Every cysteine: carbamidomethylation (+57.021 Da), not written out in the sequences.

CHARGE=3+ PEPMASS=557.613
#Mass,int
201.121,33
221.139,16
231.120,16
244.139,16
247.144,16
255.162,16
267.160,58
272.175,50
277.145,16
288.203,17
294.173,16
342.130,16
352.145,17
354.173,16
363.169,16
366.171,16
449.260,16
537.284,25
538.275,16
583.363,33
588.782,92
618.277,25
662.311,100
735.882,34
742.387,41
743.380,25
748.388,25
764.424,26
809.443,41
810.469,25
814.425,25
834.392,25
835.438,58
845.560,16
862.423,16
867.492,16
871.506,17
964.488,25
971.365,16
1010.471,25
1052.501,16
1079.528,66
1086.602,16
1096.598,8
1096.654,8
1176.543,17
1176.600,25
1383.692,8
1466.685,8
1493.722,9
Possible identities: {"SLFFPDEAINQHPR": "99%"}
Modifications: none
Molecular formula: C76H111N21O22
Calculated mass: 1669.8213 Da
Neutral mass: 1669.817 Da
Residues whose order the peaks leave open: S1-L2, I9-N10, Q11-H12, P13-R14
Ions assigned:
  662.311 y11 2+
  588.782 y10 2+
  1079.528 y9
  835.438 y7
  272.175 y2
  201.121 b2
  764.424 y6
  537.284 y4
  964.488 y8
  1176.543 y10

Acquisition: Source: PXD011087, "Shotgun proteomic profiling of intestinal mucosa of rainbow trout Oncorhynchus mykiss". The sample under study is from Oncorhynchus mykiss. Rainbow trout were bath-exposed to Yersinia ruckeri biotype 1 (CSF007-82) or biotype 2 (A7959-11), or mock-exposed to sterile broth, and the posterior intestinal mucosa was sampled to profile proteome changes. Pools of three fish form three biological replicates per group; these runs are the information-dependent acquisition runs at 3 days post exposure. Experimental condition: material: posterior intestinal mucosa; treatment: Yersinia ruckeri biotype 1 (CSF007-82) bath exposure; time: 3 days post exposure; extract: FASP tryptic digest. The proteins underwent trypsin digestion. Measured on TripleTOF 5600.